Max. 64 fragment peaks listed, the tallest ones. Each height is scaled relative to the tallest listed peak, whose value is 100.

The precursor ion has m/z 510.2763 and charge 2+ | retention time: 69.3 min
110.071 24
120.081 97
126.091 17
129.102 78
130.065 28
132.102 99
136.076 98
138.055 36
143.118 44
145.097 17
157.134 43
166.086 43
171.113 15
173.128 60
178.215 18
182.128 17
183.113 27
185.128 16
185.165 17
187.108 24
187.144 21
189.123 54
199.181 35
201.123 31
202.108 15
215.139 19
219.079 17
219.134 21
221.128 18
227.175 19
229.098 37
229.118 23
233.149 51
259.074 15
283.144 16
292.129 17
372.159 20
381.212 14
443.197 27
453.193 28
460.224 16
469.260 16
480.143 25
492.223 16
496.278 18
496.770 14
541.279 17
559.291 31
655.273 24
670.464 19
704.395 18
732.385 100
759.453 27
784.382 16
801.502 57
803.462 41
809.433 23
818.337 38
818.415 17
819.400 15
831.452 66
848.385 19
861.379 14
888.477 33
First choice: QM(+15.99)LAVVETI
Match probability: 0.90
Modifications: oxidation on M2
Molecular formula: C44H78N10O15S
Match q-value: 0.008
Protein match: Very-long-chain (3R)-3-hydroxyacyl-CoA dehydratase 3 (HACD3, Q9P035)
Observed mass: 1018.538 Da
Fragment ions: [(132.102, "y1+"), (233.149, "y2+"), (460.224, "b4+"), (559.291, "b5+"), (215.139, "y2-H2O+"), (259.074, "b2-NH3+"), (372.159, "b3-NH3+"), (443.197, "b4-NH3+"), (541.279, "b5-H2O+")]

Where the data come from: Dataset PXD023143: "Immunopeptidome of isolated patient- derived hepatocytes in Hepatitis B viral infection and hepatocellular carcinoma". Species sampled: Homo sapiens. Conditions of this sample: extract: HLA-I bound peptides (immunoprecipitation). Sample preparation did not include digestion with a protease. These are HCD spectra acquired on Orbitrap Fusion Lumos.